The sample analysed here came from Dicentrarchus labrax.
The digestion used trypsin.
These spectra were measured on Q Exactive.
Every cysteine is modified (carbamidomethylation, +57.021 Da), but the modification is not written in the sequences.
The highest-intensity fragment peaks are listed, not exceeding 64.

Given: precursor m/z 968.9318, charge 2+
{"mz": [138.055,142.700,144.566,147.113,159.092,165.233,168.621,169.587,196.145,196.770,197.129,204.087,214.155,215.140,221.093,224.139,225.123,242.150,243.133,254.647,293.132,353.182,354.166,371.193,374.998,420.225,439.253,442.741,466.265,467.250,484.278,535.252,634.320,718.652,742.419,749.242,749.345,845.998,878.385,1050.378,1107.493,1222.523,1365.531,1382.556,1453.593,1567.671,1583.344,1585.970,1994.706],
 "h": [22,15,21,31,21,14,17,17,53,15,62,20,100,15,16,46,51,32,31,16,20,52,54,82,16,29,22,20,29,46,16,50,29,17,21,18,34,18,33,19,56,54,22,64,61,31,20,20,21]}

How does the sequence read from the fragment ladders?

The precursor appears at m/z 968.9318 with charge 2+; its neutral mass is 1935.849 Da.

Starting from water plus a proton (19.018), the y series reads from the C-terminus:
y1 147.113: +128.095 = K
y3 420.225: +273.112 = a gap, perhaps C(+57.02) + L/I, or S + W
y4 535.252: +115.027 = D
y5 634.320: +99.068 = V
y6 749.345: +115.025 = D
y7 878.385: +129.040 = E
y9 1107.493: +229.108 = a gap, perhaps Q + T
y10 1222.523: +115.030 = D
y11 1382.556: +160.033 = C(+57.02)
y12 1453.593: +71.037 = A
End of the y ladder to MH+: 483.26 = a stretch of undetermined residues

b series, N-terminal end first, starting from the mass of a proton (1.007):
b2 242.150: +241.143 = a gap, perhaps L/I + Q
b3 371.193: +129.043 = E
b4 484.278: +113.085 = L/I

Putting the steps together: <gap 241.143>ELACD<gap 229.108>EDVD<gap 273.112>K. This is not a full sequence. L stands for leucine or isoleucine, which have the same mass.

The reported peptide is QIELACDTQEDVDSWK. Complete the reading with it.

Gap 241.143 -> QI (241.143)
Gap 229.108 -> TQ (229.106)
Gap 273.112 -> SW (273.111)
Peptide mass: 1935.852 Da (calculated).

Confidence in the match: 99%
Marked peaks:
mz,ion
214.16,a2
371.19,b3
1382.56,y11
1453.59,y12
1107.49,y9
354.17,b3-NH3
1222.52,y10
353.18,b3-H2O
225.12,b2-NH3
535.25,y4
467.25,b4-NH3
224.14,b2-H2O
749.35,y6
878.39,y7
242.15,b2
147.11,y1
243.13,internal-IE
634.32,y5
466.27,b4-H2O
420.23,y3
1365.53,y11-NH3
159.09,Imm-W
484.28,b4
215.14,internal-IE-CO